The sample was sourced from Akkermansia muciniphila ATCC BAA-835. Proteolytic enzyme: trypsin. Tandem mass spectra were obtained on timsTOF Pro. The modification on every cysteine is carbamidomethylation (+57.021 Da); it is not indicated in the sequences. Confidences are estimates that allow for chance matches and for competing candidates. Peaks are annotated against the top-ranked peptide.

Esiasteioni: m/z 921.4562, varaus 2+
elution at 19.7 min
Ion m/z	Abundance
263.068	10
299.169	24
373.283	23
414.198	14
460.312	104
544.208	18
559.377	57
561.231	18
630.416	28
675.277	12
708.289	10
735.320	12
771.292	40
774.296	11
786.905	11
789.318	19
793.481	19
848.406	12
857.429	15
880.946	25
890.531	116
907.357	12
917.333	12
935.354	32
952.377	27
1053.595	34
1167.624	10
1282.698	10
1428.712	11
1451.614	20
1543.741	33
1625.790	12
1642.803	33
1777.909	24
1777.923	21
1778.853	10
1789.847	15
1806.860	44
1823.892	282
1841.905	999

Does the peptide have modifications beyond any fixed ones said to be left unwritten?
Yes (oxidation on M5).

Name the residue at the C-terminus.
Residue: lysine (K).

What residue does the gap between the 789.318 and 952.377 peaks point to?
They sit 163.059 apart, and that matches tyrosine (Y) (residue mass 163.063).

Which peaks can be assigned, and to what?
y3 +LLK (373.283) | y4 +S (460.312) | y5 +V (559.377) | y6 +A (630.416) | y7 +Y (793.481) | y8 +P (890.531) | y9 +Y (1053.595) | y10 +N (1167.624) | y12 +M[+15.9949]N (1428.712) | y13 +D (1543.741) | y14 +V (1642.803) | y15²⁺ +A (857.429) | b3 +QAV (299.169) | b4 +D (414.198) | b5 +M[+15.9949] (561.231) | b6 +N (675.277) | b7 +N (789.318) | b8 +Y (952.377) | y14-NH3 (1625.790) | b5-NH3 (544.208) | b8-NH3 (935.354) | b13-H2O (1451.614) | precursor (1841.905)

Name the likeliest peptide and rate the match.
QAVDM[+15.9949]NNYPYAVSLLK - 0.99

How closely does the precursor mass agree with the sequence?
The theoretical m/z is 921.4587, which gives an error of -2.8 ppm.